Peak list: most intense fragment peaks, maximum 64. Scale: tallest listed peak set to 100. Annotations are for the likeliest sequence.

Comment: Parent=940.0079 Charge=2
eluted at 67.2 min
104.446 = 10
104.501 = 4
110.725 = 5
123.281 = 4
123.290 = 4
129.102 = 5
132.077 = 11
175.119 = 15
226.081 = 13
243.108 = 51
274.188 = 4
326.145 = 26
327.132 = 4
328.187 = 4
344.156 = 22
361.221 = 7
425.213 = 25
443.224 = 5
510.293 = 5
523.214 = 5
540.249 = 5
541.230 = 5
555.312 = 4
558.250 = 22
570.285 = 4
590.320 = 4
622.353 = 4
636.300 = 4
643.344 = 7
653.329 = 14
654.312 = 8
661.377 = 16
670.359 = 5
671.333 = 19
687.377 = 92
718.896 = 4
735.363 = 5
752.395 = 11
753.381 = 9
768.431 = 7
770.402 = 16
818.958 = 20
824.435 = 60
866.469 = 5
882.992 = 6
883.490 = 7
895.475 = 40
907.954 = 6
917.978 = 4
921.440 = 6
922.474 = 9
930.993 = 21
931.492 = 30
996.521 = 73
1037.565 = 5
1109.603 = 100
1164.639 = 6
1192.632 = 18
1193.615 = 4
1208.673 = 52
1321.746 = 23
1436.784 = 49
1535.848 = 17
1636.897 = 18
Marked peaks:
175.119: y1+
274.188: y2+
361.221: y3+
590.320: y5+
687.377: y6+
824.435: y7+
895.475: y8+
996.521: y9+
1109.603: y10+
555.312: y10++
1208.673: y11+
1321.746: y12+
661.377: y12++
1436.784: y13+
718.896: y13++
1535.848: y14+
768.431: y14++
1636.897: y15+
818.958: y15++
882.992: y16++
243.108: b2+
344.156: b3+
443.224: b4+
558.250: b5+
671.333: b6+
770.402: b7+
883.490: b8+
1192.632: b11+
670.359: y6-NH3+
226.081: b2-NH3+
326.145: b3-H2O+
327.132: b3-NH3+
425.213: b4-H2O+
541.230: b5-NH3+
653.329: b6-H2O+
654.312: b6-NH3+
752.395: b7-H2O+
753.381: b7-NH3+
866.469: b8-NH3+
1037.565: b10-H2O+
643.344: a6+
1164.639: a11+
930.993: prec-H2O++
931.492: prec-NH3++
328.187: int(VDL)
Sequence: NQTVDLVLTAHPTQSVR, probability 99%
PTMs: none
Formula: C80H135N25O27
Intensity explained: 90%
Backbone bonds with an ion: 15 of 16
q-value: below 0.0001
Species: Marchantia polymorpha

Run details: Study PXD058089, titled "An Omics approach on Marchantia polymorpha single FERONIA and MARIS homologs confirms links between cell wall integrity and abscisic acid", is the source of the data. Sample origin: Marchantia polymorpha. Sample details: run type: fraction series; material: thallus with rhizoids; pooled conditions: Tak-1, Tak-2, Mpfer-1, Mpmri-1; extract: strong cation exchange fractionation; fraction: SCX fraction 8. The proteins underwent trypsin digestion. Instrument used: Q Exactive Plus. Fragmentation used: HCD.